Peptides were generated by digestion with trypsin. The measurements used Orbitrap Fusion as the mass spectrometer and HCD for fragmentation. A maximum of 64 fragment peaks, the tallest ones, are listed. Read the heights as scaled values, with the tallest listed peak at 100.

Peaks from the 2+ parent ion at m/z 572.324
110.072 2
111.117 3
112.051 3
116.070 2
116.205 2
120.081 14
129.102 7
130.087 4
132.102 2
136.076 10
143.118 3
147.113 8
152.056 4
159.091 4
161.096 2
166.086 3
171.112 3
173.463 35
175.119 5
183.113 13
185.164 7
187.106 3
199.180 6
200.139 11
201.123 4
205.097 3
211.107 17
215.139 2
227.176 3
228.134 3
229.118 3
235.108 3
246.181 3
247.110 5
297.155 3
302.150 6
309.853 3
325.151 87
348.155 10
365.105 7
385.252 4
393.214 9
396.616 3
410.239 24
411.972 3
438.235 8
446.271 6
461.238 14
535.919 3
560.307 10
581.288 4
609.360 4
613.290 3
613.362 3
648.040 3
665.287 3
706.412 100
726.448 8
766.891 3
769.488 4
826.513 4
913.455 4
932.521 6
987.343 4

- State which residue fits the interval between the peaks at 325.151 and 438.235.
  Measured gap 113.084 versus residue mass 113.084: a match to leucine or isoleucine (L/I).

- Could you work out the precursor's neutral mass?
  M = (m/z − 1.00728) × 2 = 1142.633 Da.

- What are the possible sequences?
  (-17.03)-QVNIPSYLVK
Posterior probability: 95%

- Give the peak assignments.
  706.41 -> y(6)+; 325.15 -> b(3)+; 410.24 -> a(4)+; 211.11 -> b(2)+; 461.24 -> int(IPSY); 183.11 -> a(2)+; 200.14 -> int(NI-CO); 348.16 -> int(PSY); 136.08 -> immonium Y; 560.31 -> int(PSYLV); 147.11 -> y(1)+; 438.24 -> b(4)+; 129.10 -> y(1)-H2O+; 609.36 -> y(5)+; 130.09 -> y(1)-NH3+; 228.13 -> int(NI); 246.18 -> y(2)+; 297.16 -> a(3)+

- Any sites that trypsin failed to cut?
  Missed sites: 0.

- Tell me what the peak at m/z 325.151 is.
  At m/z 325.151 the ion is b(3)+, which denotes the first 3 residues (QVN), charge 1+.

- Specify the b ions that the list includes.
  b2, b3 and b4.